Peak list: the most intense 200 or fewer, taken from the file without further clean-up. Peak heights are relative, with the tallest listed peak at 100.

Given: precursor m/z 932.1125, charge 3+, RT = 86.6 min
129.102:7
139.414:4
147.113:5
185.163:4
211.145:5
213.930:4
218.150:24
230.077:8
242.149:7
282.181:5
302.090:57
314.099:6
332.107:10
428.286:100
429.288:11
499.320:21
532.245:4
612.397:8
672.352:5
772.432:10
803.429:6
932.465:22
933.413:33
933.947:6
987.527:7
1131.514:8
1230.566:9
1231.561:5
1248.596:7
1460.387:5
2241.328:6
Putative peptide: DDTLTNDDKIVSAASC[Carbamidomethyl]TTNC[Carbamidomethyl]LAPLAK, 90%
Modified residues: carbamidomethylation on C16 and carbamidomethylation on C20
Elemental formula: C114H192N32O45S2
Calculated monoisotopic mass: 2793.3161 Da
Error: -0.1 ppm
Explained intensity: 61%
Backbone bonds with an ion: 11 of 25
Source protein: Glyceraldehyde-3-phosphate dehydrogenase (BSQ49_03160, A0A3Q8CSH0)
Taxon: Liquorilactobacillus hordei
Measured neutral mass: 2793.316 Da
Termini: one end was not made by the enzyme
Order not shown by the fragments: D1-T3, L4-I10, S12-S15, C16-T17, T18-N19, P23-L24
Identified fragments: 129.102 (y(1)-H2O), 147.113 (y(1)), 211.145 (internal PL), 218.150 (y(2)), 230.077 (internal ND), 282.181 (internal LAP), 314.099 (b(3)-H2O), 332.107 (b(3)), 428.286 (y(4)), 429.288 (y(4) isotope), 499.320 (y(5)), 612.397 (y(6)), 772.432 (y(7)), 987.527 (y(9)), 1131.514 (b(10)), 1230.566 (b(11)), 1231.561 (b(11) isotope), 1248.596 (y(11))

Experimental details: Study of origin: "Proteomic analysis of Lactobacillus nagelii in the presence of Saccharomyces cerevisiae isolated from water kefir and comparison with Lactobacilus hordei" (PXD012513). The peptides result from digestion with trypsin. The peptide ions were fragmented by HCD; the mass spectrometer was Q Exactive HF.